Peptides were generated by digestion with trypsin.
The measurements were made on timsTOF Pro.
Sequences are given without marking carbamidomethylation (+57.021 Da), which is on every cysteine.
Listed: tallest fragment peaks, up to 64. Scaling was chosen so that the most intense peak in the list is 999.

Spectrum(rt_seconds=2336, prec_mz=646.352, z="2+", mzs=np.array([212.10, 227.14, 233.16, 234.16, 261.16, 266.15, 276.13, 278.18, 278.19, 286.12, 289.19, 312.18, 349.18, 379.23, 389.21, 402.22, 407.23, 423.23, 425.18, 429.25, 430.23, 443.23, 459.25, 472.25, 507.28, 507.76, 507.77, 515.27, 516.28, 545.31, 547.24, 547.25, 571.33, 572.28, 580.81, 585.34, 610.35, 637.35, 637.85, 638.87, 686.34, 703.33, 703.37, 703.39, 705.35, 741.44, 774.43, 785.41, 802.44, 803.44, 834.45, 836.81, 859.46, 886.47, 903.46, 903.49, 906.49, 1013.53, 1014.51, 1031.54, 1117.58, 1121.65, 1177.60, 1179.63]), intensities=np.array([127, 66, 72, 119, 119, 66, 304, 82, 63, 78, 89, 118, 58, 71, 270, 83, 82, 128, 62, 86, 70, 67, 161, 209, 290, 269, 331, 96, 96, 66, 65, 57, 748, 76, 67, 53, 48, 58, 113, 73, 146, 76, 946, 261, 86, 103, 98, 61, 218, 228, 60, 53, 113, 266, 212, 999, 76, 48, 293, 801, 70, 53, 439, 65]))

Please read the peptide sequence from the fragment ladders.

In neutral form, the 2+ precursor at m/z 646.352 has a mass of 1290.689 Da.

y ladder (C-terminus first), start = water + proton (19.018):
y2 312.18: +293.16 = maybe H + R; order not shown
y3 459.25: +147.07 = F
y5 703.37: +244.12 = maybe F + P, or L/I + M; order not shown
y6 802.44: +99.07 = V
y7 903.49: +101.05 = T
y8 1031.54: +128.05 = Q
From the last y ion up to MH+: 260.16 = maybe F + L/I; order not shown

b series, read from the N-terminus, beginning at a proton (1.007):
b2 261.16: +260.15 = maybe F + L/I; order not shown
b3 389.21: +128.05 = Q
b ion 1117.58: +728.37 = an unresolved gap
Last b ion to whole peptide (MH+, less water): 156.11 = R

Given the precursor mass, the b ion at 1117.58 and the y ion at 312.18 break bonds that are 137.06 apart: H

Reading, N- to C-terminus: (260.15 Da)QTV(244.12 Da)FHR (unresolved stretches are given as masses).

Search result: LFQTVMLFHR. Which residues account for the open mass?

260.15 = LF (calculated 260.152)
244.12 = ML (calculated 244.125)
The whole peptide comes to 1290.691 Da, against 1290.689 measured.

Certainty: very strong
Peak labels:
| m/z | ion |
|---|---|
| 233.16 | a2 |
| 261.16 | b2 |
| 276.13 | int(FQ) |
| 312.18 | y2 |
| 389.21 | b3 |
| 459.25 | y3 |
| 472.25 | b4-18 |
| 507.28 | y8-18^2+ |
| 507.76 | y8-17^2+ |
| 516.28 | y8^2+ |
| 571.33 | b5-18 |
| 580.81 | y9-18^2+ |
| 637.35 | p-18^2+ |
| 637.85 | p-17^2+ |
| 686.34 | y5-17 |
| 703.37 | y5 |
| 785.41 | y6-17 |
| 802.44 | y6 |
| 886.47 | y7-17 |
| 903.49 | y7 |
| 1013.53 | y8-18 |
| 1014.51 | y8-17 |
| 1031.54 | y8 |
| 1117.58 | b9 |